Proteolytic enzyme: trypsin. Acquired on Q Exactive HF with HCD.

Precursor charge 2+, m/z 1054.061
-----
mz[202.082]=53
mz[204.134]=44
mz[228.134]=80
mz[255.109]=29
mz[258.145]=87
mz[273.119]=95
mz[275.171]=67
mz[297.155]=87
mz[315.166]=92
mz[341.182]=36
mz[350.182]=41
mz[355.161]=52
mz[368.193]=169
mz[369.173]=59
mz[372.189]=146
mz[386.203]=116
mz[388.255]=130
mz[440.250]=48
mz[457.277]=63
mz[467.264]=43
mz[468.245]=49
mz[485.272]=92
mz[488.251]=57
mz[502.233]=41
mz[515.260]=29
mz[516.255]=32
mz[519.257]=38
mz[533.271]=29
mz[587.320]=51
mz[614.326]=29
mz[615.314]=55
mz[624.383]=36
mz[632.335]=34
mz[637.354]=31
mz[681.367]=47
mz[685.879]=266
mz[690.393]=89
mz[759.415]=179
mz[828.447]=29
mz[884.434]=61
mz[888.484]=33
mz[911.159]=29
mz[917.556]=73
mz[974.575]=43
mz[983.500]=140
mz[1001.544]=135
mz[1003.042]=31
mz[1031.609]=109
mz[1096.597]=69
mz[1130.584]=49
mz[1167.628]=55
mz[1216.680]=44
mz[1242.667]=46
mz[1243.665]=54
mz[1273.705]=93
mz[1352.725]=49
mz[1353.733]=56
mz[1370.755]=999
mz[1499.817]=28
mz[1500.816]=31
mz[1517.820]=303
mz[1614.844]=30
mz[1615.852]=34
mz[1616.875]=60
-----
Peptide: no reliable match